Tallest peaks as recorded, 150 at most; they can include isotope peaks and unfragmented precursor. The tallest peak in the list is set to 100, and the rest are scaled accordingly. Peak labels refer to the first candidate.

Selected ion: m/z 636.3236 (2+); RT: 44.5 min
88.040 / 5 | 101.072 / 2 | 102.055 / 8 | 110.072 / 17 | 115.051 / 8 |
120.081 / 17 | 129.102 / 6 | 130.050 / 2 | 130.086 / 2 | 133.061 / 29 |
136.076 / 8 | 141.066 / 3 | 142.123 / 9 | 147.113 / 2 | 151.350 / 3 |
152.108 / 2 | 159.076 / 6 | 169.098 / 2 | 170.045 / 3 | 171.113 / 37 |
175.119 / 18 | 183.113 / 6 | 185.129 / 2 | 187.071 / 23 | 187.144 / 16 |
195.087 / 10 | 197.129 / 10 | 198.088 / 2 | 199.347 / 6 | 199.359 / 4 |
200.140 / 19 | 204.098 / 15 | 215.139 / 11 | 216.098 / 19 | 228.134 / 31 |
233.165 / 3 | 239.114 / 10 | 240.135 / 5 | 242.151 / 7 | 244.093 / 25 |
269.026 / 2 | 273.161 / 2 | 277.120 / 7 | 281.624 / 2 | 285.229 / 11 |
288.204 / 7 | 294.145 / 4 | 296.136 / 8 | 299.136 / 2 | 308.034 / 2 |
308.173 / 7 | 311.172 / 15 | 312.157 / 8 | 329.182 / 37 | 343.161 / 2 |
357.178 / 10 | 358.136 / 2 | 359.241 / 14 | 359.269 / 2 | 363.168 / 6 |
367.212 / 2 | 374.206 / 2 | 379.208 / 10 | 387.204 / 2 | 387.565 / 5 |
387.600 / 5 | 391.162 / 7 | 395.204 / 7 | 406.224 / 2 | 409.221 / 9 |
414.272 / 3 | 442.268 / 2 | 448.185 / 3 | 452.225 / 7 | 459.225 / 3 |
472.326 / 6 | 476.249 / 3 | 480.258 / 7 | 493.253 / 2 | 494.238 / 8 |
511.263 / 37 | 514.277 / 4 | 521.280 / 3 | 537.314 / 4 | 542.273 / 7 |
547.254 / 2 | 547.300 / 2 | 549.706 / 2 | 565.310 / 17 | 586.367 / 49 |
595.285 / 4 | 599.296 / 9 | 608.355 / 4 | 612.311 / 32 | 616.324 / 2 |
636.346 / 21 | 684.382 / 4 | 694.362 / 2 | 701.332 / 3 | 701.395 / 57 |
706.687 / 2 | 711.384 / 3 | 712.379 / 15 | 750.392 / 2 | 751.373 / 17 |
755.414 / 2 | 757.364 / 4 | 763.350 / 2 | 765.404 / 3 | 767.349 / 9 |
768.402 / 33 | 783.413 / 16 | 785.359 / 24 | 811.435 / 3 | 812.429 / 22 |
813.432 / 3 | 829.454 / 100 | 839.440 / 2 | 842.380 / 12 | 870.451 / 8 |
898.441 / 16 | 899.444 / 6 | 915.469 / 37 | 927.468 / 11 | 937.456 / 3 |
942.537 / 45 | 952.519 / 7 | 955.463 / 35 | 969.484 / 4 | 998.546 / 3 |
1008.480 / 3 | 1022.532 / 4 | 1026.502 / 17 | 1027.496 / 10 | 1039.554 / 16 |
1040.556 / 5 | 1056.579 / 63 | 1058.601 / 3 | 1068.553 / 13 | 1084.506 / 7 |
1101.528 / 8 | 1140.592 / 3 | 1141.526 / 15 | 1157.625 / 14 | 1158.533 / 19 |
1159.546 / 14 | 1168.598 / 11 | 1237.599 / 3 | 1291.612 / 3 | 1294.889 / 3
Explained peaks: 133.061 y_1 +N; 204.098 y_2 +A; 374.206 y_4 +GL; 511.263 y_5 +H; 612.311 y_6 +T; 711.384 y_7 +V; 768.402 y_8 +G; 915.469 y_9 +F; 1101.528 y_11 +GE; 171.113 b_2 +IG; 228.134 b_3 +G; 357.178 b_4 +E; 898.441 b_9; 955.463 b_10 +G; 1068.553 b_11 +L; 115.051 y_1-H2O; 187.071 y_2-NH3; 494.238 y_5-NH3; 595.285 y_6-NH3; 750.392 y_8-H2O; 751.373 y_8-NH3; 1026.502 y_10-H2O; 1084.506 y_11-NH3; 1141.526 y_12-NH3; 937.456 b_10-H2O; 200.140 a_3; 329.182 a_4; 870.451 a_9; 927.468 a_10; 1040.556 a_11; 242.151 internal GLA; 244.093 internal GGE; 296.136 internal THG; 308.173 internal HGL; 379.208 internal HGLA; 391.162 internal GGEF; 395.204 internal GVTH; 409.221 internal THGL; 102.055 E immonium; 110.072 H immonium; 120.081 F immonium; 899.444 b_9+i
First choice: IGGEFGVTHGLAN
P(correct): 99%
PTMs: none; Mass error: +1.6 ppm; Matched intensity: 40%; Cleavages seen: 11 of 12; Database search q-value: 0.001

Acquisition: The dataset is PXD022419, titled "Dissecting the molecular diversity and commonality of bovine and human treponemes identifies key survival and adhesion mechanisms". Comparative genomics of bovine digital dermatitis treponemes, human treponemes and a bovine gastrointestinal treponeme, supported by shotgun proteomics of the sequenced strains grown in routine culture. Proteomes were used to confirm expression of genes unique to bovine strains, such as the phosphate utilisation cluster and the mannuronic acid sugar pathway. Sample conditions: organism: Treponema phagedenis; material: cell pellet. Proteins were digested with trypsin. Mass spectrometer: Q Exactive.